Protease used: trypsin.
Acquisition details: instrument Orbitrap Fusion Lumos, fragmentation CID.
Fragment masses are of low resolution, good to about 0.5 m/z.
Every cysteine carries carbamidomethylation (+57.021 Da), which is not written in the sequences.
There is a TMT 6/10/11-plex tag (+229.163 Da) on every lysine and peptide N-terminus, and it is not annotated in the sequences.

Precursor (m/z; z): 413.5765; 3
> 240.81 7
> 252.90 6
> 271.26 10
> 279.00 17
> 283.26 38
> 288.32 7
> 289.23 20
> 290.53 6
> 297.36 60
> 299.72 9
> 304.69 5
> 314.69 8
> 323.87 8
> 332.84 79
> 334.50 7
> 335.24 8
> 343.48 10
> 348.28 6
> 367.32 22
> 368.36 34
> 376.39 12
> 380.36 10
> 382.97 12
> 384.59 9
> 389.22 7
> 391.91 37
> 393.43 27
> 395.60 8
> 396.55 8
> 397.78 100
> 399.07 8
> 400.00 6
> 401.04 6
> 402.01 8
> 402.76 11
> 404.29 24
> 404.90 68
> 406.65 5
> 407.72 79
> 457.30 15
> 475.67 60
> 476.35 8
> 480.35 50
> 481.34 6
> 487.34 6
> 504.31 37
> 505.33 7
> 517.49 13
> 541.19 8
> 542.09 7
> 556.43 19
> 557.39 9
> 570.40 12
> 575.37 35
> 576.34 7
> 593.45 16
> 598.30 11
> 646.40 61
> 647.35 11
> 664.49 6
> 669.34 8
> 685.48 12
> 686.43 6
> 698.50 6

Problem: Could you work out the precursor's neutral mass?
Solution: Take the m/z, subtract 1.00728, multiply what remains by 3, and you get 1237.708 Da.

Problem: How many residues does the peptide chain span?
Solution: 9 residues long.

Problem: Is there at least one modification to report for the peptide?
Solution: No, there is none to report.

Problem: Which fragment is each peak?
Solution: y2 +NR 289.23 | y4 +SQ 504.31 | y4^2 252.90 | y5 +A 575.37 | y6 +A 646.40 | y7^2 +L 380.36 | b1 +H 367.32 | b2 +L 480.35 | b3 +L 593.45 | b3^2 297.36 | b4 +A 664.49 | b4^2 332.84 | b5^2 +A 368.36 | b7^2 +SQ 475.67 | b6-H2O^2 402.76 | y6^2 or b4-H2O^2 323.87 | precursor-H2O^3 407.72 | b2 M+1 481.34 | y4 M+1 505.33 | y5 M+1 576.34 | y6 M+1 647.35

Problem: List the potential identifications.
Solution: HLLAASQNR
Probability correct: 0.99

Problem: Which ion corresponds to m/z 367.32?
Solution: It is b1 at m/z 367.32: the first residue (H), charge 1+.